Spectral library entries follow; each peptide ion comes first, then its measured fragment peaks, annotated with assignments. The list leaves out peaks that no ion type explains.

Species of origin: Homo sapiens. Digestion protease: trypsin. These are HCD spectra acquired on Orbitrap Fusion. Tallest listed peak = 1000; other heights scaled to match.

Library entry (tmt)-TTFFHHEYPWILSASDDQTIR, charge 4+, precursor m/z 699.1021
646.814 (1000) = b8++
565.284 (946) = b7++
992.462 (581) = y9
863.461 (527) = b5
834.394 (415) = y7
230.170 (354) = tag ion
175.119 (353) = y1
500.762 (323) = b6++
695.340 (297) = b9++
136.075 (286) = immonium Y
517.309 (281) = y4
726.403 (264) = b4
632.334 (259) = y5
788.380 (251) = b10++
120.081 (243) = immonium F
905.428 (216) = y8
1105.542 (181) = y10
284.139 (179) = internal PW
159.091 (168) = immonium W
747.359 (149) = y6
256.144 (148) = internal PW-CO
1129.560 (134) = b7
183.112 (100) = internal LS-H2O
1292.625 (96) = b8
288.202 (89) = y2
579.332 (88) = b3
974.454 (79) = y9-H2O
412.159 (77) = internal HEY-H2O
267.109 (75) = internal HE
432.237 (70) = b5++
637.811 (69) = b8-H2O++
159.076 (69) = internal SA
201.124 (67) = internal LS
389.248 (66) = y3
1000.515 (63) = b6
844.931 (61) = b11++
187.144 (56) = internal TI-CO
173.128 (56) = internal LS-CO
158.093 (54) = y1-NH3
215.139 (54) = internal TI
397.223 (52) = internal PWI
430.171 (50) = internal HEY
331.216 (49) = b1
500.279 (48) = y4-NH3
1087.546 (47) = y10-H2O
203.066 (45) = internal SD
556.276 (40) = b7-H2O++
1088.525 (38) = y10-NH3
887.424 (37) = y8-H2O
244.092 (35) = internal DQ
ID confidence: 0.99

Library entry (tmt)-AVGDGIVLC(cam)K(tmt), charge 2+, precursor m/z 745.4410
230.169 (1000) = tag ion
572.323 (414) = b4
301.206 (345) = b1
742.426 (279) = b6
649.390 (277) = y3
918.563 (252) = y6
841.494 (230) = b7
376.274 (226) = y1
536.305 (213) = y2
273.211 (188) = a1
629.340 (180) = b5
748.458 (173) = y4
400.274 (170) = b2
714.429 (134) = a6
1090.627 (121) = y8
954.572 (115) = b8
372.279 (108) = a2
1189.682 (104) = y9
736.434 (60) = precursor-H2O++
1114.604 (57) = b9
1033.583 (54) = y7
457.299 (45) = b3
632.375 (40) = y3-NH3
813.504 (35) = a7
270.179 (30) = internal GIV
ID confidence: 0.99

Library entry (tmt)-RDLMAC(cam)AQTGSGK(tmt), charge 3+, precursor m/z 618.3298
230.170 (1000) = tag ion
577.348 (921) = y4
678.397 (743) = y5
488.747 (612) = b6++
433.297 (477) = y2
376.276 (457) = y1
588.294 (384) = b8++
520.330 (362) = y3
1019.526 (343) = y8-H2O
660.393 (271) = y5-H2O
133.043 (271) = immonium C(cam)
251.152 (242) = b2++
524.266 (231) = b7++
789.433 (230) = y6-NH3
597.356 (204) = b3-NH3
1047.538 (197) = b7
728.401 (179) = b4-NH3
408.732 (162) = b5++
799.442 (158) = b5-NH3
816.459 (145) = b5
612.660 (140) = precursor-NH3+++
1175.575 (118) = b8
788.464 (111) = a5
204.078 (103) = internal AC(cam)-CO
501.291 (102) = b2
373.214 (89) = b4++
484.268 (85) = b2-NH3
159.076 (84) = internal TG
806.444 (83) = y6
976.492 (83) = b6
232.074 (83) = internal AC(cam)
877.505 (80) = y7
745.421 (77) = b4
386.268 (74) = b1
959.460 (73) = b6-NH3
727.415 (69) = b4-H2O
307.695 (64) = b3++
559.344 (56) = y4-H2O
ID confidence: 0.99